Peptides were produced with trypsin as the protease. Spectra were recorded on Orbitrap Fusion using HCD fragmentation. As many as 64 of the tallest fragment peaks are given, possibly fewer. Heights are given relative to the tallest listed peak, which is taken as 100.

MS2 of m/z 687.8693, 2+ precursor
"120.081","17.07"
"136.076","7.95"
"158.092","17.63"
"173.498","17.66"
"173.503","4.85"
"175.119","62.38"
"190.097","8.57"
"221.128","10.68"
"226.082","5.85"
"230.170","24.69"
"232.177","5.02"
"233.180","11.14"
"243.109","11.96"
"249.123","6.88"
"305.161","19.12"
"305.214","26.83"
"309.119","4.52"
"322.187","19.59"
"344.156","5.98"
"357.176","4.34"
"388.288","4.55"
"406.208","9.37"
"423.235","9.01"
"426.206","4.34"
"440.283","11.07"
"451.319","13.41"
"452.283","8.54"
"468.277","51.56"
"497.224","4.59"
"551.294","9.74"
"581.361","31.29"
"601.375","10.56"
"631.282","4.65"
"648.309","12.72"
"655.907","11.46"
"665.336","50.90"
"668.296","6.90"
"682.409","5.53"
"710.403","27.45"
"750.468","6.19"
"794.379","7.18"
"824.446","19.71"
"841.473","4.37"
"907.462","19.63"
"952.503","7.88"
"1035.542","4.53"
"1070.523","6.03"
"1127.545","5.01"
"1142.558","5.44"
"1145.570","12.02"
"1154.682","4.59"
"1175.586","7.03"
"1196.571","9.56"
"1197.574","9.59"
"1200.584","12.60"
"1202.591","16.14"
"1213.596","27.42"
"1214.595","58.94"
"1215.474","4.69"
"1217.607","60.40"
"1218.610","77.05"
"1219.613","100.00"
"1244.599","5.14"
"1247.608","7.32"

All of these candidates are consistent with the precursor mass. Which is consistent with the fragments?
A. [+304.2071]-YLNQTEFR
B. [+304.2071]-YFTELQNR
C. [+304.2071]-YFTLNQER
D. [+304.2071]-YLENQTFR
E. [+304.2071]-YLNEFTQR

D
Looking at matched b and y ions, we get 6 for A, 3 for B, 3 for C, 12 for D and 7 for E.

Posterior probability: 99%
Interpreted peaks: imm. F 120.081, imm. Y 136.076, y1-NH3 158.092, y1 175.119, y2-NH3 305.161, intact tag 305.214, y2 322.187, NQT internal 344.156, LEN internal 357.176, y3-NH3 406.208, y3 423.235, a1 440.283, b1 468.277, y4 551.294, b2 581.361, y5-NH3 648.309, y5 665.336, a3 682.409, b3 710.403, y6 794.379, b4 824.446, y7 907.462, b5 952.503, b6-H2O 1035.542